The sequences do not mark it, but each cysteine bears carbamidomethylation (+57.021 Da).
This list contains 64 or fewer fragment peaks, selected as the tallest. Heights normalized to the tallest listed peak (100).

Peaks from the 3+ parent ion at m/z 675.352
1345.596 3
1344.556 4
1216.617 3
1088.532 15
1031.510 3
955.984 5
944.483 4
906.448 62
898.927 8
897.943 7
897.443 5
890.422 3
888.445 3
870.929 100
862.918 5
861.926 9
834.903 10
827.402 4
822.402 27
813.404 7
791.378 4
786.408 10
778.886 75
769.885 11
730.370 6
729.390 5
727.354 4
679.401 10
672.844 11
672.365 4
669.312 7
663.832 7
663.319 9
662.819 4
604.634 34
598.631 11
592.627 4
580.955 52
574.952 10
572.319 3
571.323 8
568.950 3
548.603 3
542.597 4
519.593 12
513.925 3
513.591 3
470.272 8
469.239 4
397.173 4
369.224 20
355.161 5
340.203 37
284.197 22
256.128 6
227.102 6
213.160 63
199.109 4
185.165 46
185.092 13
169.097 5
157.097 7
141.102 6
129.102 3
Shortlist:
1. LVAPSPDQKGSGTGGTTTPPR - 99%
Share of listed intensity explained: 77%
Precursor neutral mass: 2023.034 Da
Residues whose order the peaks leave open: P6-D7, G12-T13, P19-R21
Labelled peaks:
- int. AP-CO, 141.102
- int. PS-CO, 157.097
- int. AP, 169.097
- int. PS, 185.092
- a2, 185.165
- int. TP, 199.109
- b2, 213.160
- int. APS, 256.128
- b3, 284.197
- y3, 369.224
- int. PSPD, 397.173
- int. PDQK, 469.239
- y4, 470.272
- y5, 571.323
- y18(3+), 580.955
- y19(3+), 604.634
- y6, 672.365
- y14(2+), 672.844
- y7, 729.390
- y16-H2O(2+), 769.885
- y16(2+), 778.886
- y8, 786.408
- y17-H2O(2+), 813.404
- y17(2+), 822.402
- y18-H2O(2+), 861.926
- y18(2+), 870.929
- y19-H2O(2+), 897.443
- y19-NH3(2+), 897.943
- y19(2+), 906.448
- y10, 944.483
- y20(2+), 955.984
- y11, 1031.510
- y12, 1088.532
- y13, 1216.617

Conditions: Acquired with HCD fragmentation. The peptides are synthetic standards.